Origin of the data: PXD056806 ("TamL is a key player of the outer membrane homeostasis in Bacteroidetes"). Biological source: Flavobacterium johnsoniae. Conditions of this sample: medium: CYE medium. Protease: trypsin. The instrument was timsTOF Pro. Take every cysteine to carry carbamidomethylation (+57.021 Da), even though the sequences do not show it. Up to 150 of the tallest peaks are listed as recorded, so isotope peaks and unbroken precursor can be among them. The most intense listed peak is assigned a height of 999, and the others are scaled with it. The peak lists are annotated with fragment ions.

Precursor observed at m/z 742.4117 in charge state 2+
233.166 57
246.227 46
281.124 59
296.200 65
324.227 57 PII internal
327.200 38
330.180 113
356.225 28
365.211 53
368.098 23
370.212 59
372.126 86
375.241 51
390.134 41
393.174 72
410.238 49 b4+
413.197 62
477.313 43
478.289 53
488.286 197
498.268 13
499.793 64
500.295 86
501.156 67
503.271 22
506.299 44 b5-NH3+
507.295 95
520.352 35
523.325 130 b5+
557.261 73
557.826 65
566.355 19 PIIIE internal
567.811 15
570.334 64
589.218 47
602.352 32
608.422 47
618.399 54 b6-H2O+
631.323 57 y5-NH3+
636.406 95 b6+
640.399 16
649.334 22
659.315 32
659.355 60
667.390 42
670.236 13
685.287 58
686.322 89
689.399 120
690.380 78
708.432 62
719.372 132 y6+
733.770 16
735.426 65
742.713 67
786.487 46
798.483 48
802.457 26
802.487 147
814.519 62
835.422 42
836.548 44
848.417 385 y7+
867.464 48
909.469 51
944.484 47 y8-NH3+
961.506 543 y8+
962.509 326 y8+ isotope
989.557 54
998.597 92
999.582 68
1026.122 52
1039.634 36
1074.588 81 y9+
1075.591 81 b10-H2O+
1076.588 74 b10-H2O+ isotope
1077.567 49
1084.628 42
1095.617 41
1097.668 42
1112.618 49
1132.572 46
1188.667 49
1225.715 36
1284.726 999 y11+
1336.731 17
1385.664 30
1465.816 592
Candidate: QAPIIIEAQEMLK
Conf.: probable
PTMs: none | Calculated monoisotopic mass: 1482.8116 Da | Matched intensity: 42% | Bonds covered: 5 of 12 | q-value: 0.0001 | Protein's organism: Flavobacterium johnsoniae | Measured neutral mass: 1482.809 Da | Order not shown by the fragments: Q1-A2, P3-I4, A8-K13